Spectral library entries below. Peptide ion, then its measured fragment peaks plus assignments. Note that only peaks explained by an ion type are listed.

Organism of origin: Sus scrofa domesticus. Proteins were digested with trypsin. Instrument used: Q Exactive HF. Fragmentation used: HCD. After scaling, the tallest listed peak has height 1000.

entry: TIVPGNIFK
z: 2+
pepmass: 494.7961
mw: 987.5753
peaks:
  70.066: 95  # Imm-P
  72.081: 133  # Imm-V
  74.061: 27  # a1
  84.081: 27  # Imm-K-17
  86.097: 209  # Imm-L/I
  120.081: 13  # Imm-F
  129.102: 40  # y1-18
  130.086: 15  # y1-17
  147.113: 38  # y1
  155.082: 19  # internal PG
  187.144: 1000  # a2
  197.129: 29  # b2-18
  200.139: 22  # internal NI-28
  215.139: 544  # b2
  228.134: 37  # internal NI
  269.124: 167  # internal PGN
  285.156: 10  # internal GNI
  294.181: 46  # y2
  314.208: 18  # b3
  338.195: 117  # y6^2+
  368.192: 24  # internal VPGN
  382.209: 99  # internal PGNI
  407.266: 19  # y3
  521.309: 14  # y4
  529.277: 29  # internal PGNIF
  578.331: 35  # y5
  675.382: 249  # y6
  774.452: 91  # y7
Certainty: 0.99